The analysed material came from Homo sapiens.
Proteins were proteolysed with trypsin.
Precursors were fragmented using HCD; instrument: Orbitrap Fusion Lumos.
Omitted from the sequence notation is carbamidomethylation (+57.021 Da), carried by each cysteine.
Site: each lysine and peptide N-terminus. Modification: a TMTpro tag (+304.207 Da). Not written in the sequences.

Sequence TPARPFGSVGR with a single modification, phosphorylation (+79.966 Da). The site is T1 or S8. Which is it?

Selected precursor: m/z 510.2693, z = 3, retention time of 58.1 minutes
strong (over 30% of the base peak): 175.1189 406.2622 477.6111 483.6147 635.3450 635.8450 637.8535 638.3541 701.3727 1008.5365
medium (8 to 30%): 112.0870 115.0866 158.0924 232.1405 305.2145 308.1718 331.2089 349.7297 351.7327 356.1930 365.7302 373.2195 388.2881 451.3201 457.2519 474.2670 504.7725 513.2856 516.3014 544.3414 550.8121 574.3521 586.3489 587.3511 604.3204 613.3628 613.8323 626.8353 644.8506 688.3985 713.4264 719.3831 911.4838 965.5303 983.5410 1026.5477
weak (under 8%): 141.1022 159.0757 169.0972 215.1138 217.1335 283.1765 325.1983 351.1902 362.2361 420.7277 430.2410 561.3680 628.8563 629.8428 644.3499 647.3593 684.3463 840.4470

S8 is the site: TPARPFGS[Phospho]VGR. S8, not T1, is consistent with b4^2 at 365.7302, b1 at 406.2622 and b3 at 574.3521.

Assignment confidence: 0.99
Interpreted peaks: 112.09 is immonium R-17; 158.09 is y1-17; 175.12 is y1; 215.11 is y2-17; 232.14 is y2; 305.21 is tag ion; 325.20 is int(PAR); 331.21 is y3; 351.19 is y7-98^2; 365.73 is b4^2; 406.26 is b1; 457.25 is y5-98; 477.61 is precursor-98^3; 513.29 is y10-98^2; 516.30 is b7^2; 550.81 is b8-98^2; 574.35 is b3; 604.32 is y6-98; 628.86 is b10-98^2; 701.37 is y7-98; 713.43 is b4-17